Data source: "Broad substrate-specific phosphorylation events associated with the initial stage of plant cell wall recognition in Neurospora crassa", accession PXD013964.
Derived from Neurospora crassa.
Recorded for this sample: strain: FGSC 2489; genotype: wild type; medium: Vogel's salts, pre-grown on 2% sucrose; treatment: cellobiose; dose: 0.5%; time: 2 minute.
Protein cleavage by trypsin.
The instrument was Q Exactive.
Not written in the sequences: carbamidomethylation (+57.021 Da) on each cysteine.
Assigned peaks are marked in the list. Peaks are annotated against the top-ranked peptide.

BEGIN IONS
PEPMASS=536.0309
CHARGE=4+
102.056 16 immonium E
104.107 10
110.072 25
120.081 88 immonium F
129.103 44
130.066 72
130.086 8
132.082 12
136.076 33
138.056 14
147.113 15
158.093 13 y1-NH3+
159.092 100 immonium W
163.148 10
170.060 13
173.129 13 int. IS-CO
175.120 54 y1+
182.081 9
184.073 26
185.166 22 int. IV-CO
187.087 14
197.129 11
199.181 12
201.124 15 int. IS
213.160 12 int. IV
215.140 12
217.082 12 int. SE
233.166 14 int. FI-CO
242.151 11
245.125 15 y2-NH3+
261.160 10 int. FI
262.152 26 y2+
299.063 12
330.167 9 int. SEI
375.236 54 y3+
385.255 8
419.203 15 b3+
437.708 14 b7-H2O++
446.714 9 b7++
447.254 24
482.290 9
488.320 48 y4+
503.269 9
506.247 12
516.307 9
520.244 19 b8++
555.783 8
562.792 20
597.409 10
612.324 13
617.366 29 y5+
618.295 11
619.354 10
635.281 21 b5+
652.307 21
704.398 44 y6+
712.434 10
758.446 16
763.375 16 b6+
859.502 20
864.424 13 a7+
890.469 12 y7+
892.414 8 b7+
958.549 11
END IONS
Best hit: RFDSEKEFIVWSEIISR (0.99)
Modified residues: none | Chemical formula: C98H149N25O29 | Monoisotopic mass: 2140.0953 Da | Bond coverage: 12 of 16 | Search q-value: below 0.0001 | Neutral mass: 2140.094 Da | Order not fixed by the main ion series: R1-D3, S4-E5, I9-V10